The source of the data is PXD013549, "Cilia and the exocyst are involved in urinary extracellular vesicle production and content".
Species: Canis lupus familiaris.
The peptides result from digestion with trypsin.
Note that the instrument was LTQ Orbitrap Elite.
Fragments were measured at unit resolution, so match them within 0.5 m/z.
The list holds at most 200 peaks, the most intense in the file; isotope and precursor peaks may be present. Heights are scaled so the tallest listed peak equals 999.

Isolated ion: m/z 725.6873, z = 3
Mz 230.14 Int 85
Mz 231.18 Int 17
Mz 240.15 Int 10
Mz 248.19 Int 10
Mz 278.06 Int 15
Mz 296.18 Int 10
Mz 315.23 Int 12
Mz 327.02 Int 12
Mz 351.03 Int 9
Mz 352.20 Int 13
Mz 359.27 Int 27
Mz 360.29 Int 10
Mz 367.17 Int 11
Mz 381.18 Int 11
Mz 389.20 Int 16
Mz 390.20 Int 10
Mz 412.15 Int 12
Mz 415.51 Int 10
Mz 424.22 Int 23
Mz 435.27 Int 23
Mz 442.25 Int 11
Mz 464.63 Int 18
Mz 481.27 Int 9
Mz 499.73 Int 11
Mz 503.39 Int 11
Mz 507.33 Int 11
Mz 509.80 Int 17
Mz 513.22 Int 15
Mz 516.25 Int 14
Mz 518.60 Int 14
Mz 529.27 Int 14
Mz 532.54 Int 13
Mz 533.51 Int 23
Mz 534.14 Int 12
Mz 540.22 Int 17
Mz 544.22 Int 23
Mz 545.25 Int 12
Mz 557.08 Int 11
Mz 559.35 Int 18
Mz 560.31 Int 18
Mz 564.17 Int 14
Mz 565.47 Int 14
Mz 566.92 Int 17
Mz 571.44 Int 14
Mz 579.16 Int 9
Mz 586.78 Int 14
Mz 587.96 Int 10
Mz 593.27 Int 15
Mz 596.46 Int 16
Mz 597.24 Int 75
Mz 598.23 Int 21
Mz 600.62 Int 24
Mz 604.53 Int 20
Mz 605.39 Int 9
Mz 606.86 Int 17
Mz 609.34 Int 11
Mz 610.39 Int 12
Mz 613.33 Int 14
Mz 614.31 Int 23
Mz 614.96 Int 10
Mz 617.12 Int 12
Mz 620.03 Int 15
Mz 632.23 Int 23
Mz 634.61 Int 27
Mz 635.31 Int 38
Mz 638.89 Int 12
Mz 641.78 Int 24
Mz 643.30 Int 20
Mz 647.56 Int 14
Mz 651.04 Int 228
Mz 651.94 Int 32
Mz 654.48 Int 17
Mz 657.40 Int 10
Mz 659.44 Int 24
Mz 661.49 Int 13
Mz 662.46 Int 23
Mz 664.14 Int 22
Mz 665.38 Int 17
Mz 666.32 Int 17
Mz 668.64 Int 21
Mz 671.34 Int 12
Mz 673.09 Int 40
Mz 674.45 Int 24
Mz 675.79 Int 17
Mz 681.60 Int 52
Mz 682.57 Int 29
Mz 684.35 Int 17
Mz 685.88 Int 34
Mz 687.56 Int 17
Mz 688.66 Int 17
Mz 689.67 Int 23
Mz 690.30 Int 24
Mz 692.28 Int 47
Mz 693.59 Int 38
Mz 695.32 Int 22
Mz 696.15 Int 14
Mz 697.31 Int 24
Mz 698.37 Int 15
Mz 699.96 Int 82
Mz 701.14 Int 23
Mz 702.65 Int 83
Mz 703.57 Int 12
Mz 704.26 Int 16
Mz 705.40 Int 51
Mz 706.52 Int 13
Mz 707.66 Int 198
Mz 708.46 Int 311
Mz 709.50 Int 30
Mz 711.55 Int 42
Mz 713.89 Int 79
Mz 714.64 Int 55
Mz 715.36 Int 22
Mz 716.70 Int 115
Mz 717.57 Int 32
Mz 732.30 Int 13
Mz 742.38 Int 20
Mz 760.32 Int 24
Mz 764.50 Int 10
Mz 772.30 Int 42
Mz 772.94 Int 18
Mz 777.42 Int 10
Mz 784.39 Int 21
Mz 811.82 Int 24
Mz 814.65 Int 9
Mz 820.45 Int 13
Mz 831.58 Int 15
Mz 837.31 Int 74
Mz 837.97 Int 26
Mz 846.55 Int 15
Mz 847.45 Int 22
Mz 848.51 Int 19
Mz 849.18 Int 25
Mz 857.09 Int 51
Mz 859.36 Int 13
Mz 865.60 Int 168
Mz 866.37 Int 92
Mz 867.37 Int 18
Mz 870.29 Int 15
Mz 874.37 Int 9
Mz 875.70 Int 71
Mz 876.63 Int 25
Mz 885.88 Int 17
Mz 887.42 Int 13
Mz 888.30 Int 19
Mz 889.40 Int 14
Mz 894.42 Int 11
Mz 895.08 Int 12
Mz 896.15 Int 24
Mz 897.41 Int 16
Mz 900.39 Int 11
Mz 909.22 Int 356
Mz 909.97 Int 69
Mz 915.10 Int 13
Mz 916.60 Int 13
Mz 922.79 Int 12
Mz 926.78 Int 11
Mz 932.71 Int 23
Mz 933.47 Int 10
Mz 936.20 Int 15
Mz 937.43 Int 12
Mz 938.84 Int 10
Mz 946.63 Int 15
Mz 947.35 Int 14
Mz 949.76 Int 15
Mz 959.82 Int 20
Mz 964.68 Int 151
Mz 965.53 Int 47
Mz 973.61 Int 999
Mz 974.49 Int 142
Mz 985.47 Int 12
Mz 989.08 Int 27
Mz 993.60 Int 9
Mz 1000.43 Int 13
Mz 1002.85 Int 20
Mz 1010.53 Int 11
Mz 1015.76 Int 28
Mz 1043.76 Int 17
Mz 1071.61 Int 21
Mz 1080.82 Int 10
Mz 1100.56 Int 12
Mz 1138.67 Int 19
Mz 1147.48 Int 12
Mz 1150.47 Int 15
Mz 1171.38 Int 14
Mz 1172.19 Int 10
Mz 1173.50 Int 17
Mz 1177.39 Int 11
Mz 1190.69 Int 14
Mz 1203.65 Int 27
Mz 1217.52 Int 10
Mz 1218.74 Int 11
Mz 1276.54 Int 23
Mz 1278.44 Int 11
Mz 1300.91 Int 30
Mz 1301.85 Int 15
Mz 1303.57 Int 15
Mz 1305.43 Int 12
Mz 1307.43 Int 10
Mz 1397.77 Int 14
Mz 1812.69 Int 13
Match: TQESGEQDPQEVGKESVVTK (0.99)
Molecular formula: C89H147N25O38 | Calculated mass: 2174.0339 Da | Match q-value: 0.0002 | Neutral mass: 2174.040 Da | Order not shown by the fragments: T1-Q2, S4-E6, Q10-V12, G13-K14, S16-K20
Ions assigned: 230.14 b2, 424.22 y8++, 533.51 y5, 614.31 b6-H2O, 632.23 b6, 651.04 y12++, 662.46 y6, 708.46 y13++, 760.32 b7, 847.45 y8, 865.60 y16++ or b16++, 909.22 y17++, 964.68 b18++ or y18-H2O++, 973.61 y18++, 1203.65 y11, 1300.91 y12, 1301.85 y12 isotope